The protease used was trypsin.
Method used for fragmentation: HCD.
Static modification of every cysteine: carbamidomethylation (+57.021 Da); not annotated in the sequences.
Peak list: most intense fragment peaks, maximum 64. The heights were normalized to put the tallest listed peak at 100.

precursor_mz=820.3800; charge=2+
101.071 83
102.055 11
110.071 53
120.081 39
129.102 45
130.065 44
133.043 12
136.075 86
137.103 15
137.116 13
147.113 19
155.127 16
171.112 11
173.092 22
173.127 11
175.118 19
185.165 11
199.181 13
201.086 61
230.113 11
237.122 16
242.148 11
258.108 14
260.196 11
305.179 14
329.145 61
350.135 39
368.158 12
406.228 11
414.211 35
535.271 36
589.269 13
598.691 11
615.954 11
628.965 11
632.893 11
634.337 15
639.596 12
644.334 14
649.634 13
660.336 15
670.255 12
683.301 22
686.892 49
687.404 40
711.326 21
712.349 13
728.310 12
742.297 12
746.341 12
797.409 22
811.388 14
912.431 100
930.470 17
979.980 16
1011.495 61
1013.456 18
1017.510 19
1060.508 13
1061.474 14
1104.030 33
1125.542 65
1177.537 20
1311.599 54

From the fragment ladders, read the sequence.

Taking the precursor at m/z 820.3800 with its charge of 2+, we get a neutral mass of 1638.745 Da.

y ladder as read from the C-terminus, with water plus a proton (19.018) as the base:
y1 147.113: +128.095 = K
y3 305.179: +158.066 = a mass that would fit A + S, or G + T
y4 406.228: +101.049 = T
y5 535.271: +129.043 = E
y6 634.337: +99.066 = V
y7 797.409: +163.072 = Y
y8 912.431: +115.022 = possibly D
y9 1011.495: +99.064 = V
y10 1125.542: +114.047 = N
Remainder from the last y ion to MH+: 514.21 = a gap, left open

Here is the b series, read from the N-terminus and starting from a proton (1.007):
b2 201.086: +200.079 = a mass that would fit A + E
b3 329.145: +128.059 = Q

Between the cleavages of b 329.145 and y 1125.542, by the precursor mass: 186.07 = W

Putting the steps together: [200.079 Da]QWNV[115.022 Da]YVET[158.066 Da]K. This is not a full sequence.

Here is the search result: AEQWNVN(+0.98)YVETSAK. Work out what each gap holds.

AE accounts for the 200.079 gap (calc. 200.080).
N(+0.98) accounts for the 115.022 gap (calc. 115.027).
SA accounts for the 158.066 gap (calc. 158.069).
Its calculated mass is 1638.753 Da, and the precursor gives 1638.745.

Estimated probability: 99%
Peak assignments: [(912.43, "y8"), (136.08, "imm Y"), (101.07, "imm Q"), (1125.54, "y10"), (1011.50, "y9"), (329.15, "b3"), (201.09, "b2"), (129.10, "y1-H2O"), (535.27, "y5"), (173.09, "a2"), (797.41, "y7"), (147.11, "y1"), (634.34, "y6"), (258.11, "internal EQ"), (305.18, "y3"), (406.23, "y4"), (230.11, "internal EQ-CO"), (102.06, "imm E")]